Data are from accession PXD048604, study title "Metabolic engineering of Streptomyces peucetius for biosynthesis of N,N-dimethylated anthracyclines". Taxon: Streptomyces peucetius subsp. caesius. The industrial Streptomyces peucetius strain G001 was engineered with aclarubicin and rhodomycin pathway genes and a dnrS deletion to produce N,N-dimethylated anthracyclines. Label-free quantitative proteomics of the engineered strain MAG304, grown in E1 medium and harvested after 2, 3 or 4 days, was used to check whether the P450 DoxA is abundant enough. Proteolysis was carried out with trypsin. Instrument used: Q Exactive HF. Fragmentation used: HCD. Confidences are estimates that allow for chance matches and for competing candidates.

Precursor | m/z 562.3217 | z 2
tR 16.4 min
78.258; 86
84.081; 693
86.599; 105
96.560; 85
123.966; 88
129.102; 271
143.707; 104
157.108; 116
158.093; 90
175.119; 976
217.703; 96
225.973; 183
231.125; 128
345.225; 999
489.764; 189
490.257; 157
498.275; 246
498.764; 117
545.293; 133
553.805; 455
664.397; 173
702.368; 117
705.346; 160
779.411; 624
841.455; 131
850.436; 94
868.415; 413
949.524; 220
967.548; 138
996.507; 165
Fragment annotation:
- y1, 175.119
- y3, 345.225
- y6, 702.368
- y8(2+), 498.275
- b5, 664.397
- b6, 779.411
- b7, 850.436
- b8, 949.524
- y1-18, 157.108
- y1-17, 158.093
- y7-17, 841.455
- y8-17(2+), 489.764
- precursor-17(2+), 553.805
- Imm-K-17, 84.081
Sequence: KHRIEDAVR (99%)
Mods: none | Chemical formula: C47H82N18O14 | Monoisotopic mass: 1122.6258 Da | Error: +2.7 ppm | Share of listed intensity explained: 68% | Cleavages seen: 6 of 8 | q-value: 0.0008 | From protein: Chaperonin GroEL (groL, A0ABY6I7C9) | Location: 391-399 | Taxon: Streptomyces peucetius | Order not fixed by the main ion series: H2-R3, I4-E5